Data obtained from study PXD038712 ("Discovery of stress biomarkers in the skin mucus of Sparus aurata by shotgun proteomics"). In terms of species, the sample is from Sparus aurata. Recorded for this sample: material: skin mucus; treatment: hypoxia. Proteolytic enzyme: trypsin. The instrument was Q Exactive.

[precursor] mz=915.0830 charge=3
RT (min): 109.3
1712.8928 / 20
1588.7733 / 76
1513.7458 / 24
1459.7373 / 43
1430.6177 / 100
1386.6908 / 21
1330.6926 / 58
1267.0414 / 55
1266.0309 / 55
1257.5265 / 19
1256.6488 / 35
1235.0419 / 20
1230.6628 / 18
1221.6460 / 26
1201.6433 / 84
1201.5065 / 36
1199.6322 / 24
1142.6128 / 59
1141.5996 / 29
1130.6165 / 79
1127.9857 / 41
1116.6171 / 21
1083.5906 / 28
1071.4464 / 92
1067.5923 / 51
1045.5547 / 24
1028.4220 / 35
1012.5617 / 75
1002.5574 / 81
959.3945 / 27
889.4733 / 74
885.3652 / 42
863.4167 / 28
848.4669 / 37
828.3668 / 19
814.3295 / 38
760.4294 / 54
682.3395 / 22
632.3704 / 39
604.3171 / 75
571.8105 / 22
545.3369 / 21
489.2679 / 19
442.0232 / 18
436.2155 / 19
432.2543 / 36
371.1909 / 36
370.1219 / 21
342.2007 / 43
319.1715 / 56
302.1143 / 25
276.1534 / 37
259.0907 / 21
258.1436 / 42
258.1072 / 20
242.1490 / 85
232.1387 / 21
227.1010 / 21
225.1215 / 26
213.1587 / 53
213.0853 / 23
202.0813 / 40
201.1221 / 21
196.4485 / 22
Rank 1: LVEFLSHFQTDRAEDEQFC[+57.0215]DEK
Assignment confidence: very likely
Also possible: none close
PTMs: carbamidomethylation on C19; Precursor error: +1.5 ppm; Share of listed intensity explained: 18%; Bonds covered: 6 of 21; Neutral mass: 2742.227 Da; Stretches of unproven order: L1-V2, S6-H7, F8-D20, E21-K22
Fragment ions:
1712.8928 / 20 [unknown]
1588.7733 / 76 [unknown]
1513.7458 / 24 [unknown]
1459.7373 / 43 [unknown]
1430.6177 / 100 [unknown]
1386.6908 / 21 [unknown]
1330.6926 / 58 [unknown]
1267.0414 / 55 [unknown]
1266.0309 / 55 [y20++]
1257.5265 / 19 [y20-NH3++]
1256.6488 / 35 [unknown]
1235.0419 / 20 [unknown]
1230.6628 / 18 [unknown]
1221.6460 / 26 [unknown]
1201.6433 / 84 [unknown]
1201.5065 / 36 [y19++]
1199.6322 / 24 [unknown]
1142.6128 / 59 [unknown]
1141.5996 / 29 [unknown]
1130.6165 / 79 [unknown]
1127.9857 / 41 [y18++]
1116.6171 / 21 [unknown]
1083.5906 / 28 [unknown]
1071.4464 / 92 [y17++]
1067.5923 / 51 [unknown]
1045.5547 / 24 [unknown]
1028.4220 / 35 [unknown]
1012.5617 / 75 [unknown]
1002.5574 / 81 [unknown]
959.3945 / 27 [y15++]
889.4733 / 74 [unknown]
885.3652 / 42 [unknown]
863.4167 / 28 [unknown]
848.4669 / 37 [unknown]
828.3668 / 19 [unknown]
814.3295 / 38 [unknown]
760.4294 / 54 [unknown]
682.3395 / 22 [unknown]
632.3704 / 39 [unknown]
604.3171 / 75 [unknown]
571.8105 / 22 [unknown]
545.3369 / 21 [unknown]
489.2679 / 19 [b4]
442.0232 / 18 [unknown]
436.2155 / 19 [unknown]
432.2543 / 36 [unknown]
371.1909 / 36 [unknown]
370.1219 / 21 [unknown]
342.2007 / 43 [b3]
319.1715 / 56 [unknown]
302.1143 / 25 [unknown]
276.1534 / 37 [y2]
259.0907 / 21 [unknown]
258.1436 / 42 [y2-H2O]
258.1072 / 20 [unknown]
242.1490 / 85 [unknown]
232.1387 / 21 [unknown]
227.1010 / 21 [unknown]
225.1215 / 26 [unknown]
213.1587 / 53 [b2]
213.0853 / 23 [unknown]
202.0813 / 40 [unknown]
201.1221 / 21 [unknown]
196.4485 / 22 [unknown]